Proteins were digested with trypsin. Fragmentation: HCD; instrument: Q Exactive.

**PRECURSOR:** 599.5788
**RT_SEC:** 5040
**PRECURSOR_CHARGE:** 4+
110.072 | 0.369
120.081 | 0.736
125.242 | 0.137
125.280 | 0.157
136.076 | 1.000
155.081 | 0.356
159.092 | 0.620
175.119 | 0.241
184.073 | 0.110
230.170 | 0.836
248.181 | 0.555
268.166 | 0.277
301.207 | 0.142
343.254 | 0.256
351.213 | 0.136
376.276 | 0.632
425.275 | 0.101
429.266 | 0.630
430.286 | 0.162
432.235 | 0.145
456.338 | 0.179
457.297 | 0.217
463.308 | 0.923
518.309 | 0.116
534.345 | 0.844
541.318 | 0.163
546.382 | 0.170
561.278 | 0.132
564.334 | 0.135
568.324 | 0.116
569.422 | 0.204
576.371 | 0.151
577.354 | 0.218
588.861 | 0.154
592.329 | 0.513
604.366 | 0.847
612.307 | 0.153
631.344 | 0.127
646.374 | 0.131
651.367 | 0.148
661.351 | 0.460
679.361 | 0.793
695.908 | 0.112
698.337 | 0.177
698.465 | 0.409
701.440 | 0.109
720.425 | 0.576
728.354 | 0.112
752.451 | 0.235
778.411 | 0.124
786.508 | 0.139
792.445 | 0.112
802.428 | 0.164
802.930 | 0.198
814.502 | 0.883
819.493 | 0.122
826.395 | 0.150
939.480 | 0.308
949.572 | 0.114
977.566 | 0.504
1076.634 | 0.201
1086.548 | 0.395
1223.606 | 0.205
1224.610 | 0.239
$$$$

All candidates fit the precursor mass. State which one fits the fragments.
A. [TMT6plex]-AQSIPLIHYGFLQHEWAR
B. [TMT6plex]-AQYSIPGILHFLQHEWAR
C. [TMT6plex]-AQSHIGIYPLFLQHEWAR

Best fit: B
Matches (b and y ions) = 9 for A, 15 for B and 9 for C.

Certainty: very high
Ions assigned:
175.119,y1
432.235,y3
561.278,y4
698.337,y5
826.395,y6
939.480,y7
1086.548,y8
1223.606,y9
612.307,y9 2+
802.428,y13 2+
301.207,b1
429.266,b2
592.329,b3
679.361,b4
792.445,b5
661.351,b4-H2O
646.374,b10-H2O 2+
564.334,a3
651.367,a4
268.166,int(IPG)
518.309,int(PGILH)
110.072,immonium H
120.081,immonium F
136.076,immonium Y
159.092,immonium W
230.170,intact tag
802.930,y13 2+ iso1
1224.610,y9 iso1